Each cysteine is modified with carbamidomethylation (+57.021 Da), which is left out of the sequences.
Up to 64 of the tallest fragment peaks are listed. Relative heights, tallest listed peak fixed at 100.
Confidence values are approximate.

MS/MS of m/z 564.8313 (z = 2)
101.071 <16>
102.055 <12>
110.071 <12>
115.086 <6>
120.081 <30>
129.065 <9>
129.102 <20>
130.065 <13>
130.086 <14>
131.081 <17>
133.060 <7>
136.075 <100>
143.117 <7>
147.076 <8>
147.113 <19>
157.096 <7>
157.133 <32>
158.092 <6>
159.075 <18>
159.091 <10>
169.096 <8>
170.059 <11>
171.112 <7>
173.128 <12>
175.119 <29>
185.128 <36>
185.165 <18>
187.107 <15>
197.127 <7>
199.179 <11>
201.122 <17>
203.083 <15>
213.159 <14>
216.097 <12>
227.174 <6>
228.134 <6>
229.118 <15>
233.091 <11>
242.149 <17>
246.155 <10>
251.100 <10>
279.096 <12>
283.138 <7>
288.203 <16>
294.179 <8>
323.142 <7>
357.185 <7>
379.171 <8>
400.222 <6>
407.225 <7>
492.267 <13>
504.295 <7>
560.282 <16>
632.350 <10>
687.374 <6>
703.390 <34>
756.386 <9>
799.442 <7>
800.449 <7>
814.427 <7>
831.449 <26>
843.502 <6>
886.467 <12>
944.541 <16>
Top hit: ALLQAQVVMR [0.99]
Monoisotopic mass: 1127.6485 Da
Precursor error: -0.4 ppm
Share of listed intensity explained: 24%
Cleavages seen: 6 of 9
Observed mass: 1127.648 Da
Peptide ends: one end was not made by the enzyme
Annotation: 175.119 y1 | 504.295 y4 | 632.350 y5 | 703.390 y6 | 831.449 y7 | 944.541 y8 | 185.128 b2 | 158.092 y1-NH3 | 814.427 y7-NH3 | 157.133 a2 | 101.071 immonium Q

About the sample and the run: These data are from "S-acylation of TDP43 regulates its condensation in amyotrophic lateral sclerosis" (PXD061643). In terms of species, the sample is from Homo sapiens. Recorded for this sample: strain: SH-SY5Y; material: cells; genotype: TurboID-TDP43 C244A mutant; extract: streptavidin pull-down. Enzymatic digestion was performed using trypsin. Acquisition: HCD on Q Exactive.